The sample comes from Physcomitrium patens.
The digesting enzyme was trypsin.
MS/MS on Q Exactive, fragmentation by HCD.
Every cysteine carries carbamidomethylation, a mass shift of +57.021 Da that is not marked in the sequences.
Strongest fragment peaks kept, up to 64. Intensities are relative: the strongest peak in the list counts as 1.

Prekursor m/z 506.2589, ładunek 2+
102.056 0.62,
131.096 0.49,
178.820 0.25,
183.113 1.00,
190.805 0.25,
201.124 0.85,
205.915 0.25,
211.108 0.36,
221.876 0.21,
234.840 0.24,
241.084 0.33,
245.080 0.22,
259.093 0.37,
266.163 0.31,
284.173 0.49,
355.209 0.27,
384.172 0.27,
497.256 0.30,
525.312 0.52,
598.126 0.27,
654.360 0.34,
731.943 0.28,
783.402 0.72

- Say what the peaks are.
  284.173 -> y2 | 355.209 -> y3 | 525.312 -> y5 | 654.360 -> y6 | 783.402 -> y7 | 266.163 -> y2-H2O | 211.108 -> b2-H2O | 102.056 -> a1 | 201.124 -> a2 | 497.256 -> parent-H2O 2+ | 241.084 -> int. EE-H2O | 259.093 -> int. EE

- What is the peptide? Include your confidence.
  EVEEVAAHK
Probability: 99%

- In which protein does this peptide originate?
  Uncharacterized protein (LOC112284509, A0A2K1KD03), residues 161 to 169.

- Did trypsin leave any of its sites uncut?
  It has none.

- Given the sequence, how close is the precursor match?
  0.0 ppm, based on a calculated m/z of 506.2589.

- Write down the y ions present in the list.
  y2, y3, y5, y6 and y7.